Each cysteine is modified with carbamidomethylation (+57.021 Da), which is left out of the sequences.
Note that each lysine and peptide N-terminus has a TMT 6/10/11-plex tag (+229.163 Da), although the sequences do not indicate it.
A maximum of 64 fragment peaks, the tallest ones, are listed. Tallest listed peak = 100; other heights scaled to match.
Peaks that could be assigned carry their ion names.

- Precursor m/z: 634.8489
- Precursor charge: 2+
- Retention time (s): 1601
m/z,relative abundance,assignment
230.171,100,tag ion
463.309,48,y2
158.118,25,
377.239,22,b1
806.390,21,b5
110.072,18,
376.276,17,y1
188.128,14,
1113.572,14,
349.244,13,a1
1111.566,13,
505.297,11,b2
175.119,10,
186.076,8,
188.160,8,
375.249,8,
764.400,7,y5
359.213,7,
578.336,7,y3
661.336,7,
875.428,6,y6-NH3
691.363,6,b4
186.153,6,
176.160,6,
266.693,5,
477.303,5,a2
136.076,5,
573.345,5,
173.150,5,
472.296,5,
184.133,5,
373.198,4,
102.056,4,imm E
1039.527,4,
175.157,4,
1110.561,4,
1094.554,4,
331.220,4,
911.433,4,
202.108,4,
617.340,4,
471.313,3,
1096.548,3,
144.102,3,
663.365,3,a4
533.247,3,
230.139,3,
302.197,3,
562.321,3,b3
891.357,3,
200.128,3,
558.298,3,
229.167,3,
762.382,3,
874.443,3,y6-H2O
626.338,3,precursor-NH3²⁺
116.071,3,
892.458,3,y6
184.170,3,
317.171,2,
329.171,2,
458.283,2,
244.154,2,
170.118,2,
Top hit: FQGEN[Deamidated]SK (99%)
Elemental formula: C50[13C]8H91N11[15N]2O18; Calculated mass: 1267.6814 Da; Error: +1.4 ppm; Share of listed intensity explained: 52%; Bond coverage: 6 of 6; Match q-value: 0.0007; Species: Mus musculus; Observed mass: 1267.683 Da

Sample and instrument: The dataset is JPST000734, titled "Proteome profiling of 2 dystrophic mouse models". Sample species: Mus musculus. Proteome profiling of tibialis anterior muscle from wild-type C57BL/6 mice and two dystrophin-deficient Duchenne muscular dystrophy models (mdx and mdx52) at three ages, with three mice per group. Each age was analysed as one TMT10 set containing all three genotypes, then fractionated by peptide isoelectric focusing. Recorded for this sample: strain: C57BL/6 background; material: tibialis anterior muscle; health: mixed: healthy and Duchenne muscular dystrophy models; time: 16 weeks of age; multiplexed genotypes: wild type, mdx, mdx52 (3 mice each); fraction: IEF fraction 41. The enzyme used for digestion was trypsin. The spectra come from Q Exactive, and fragmentation was by HCD.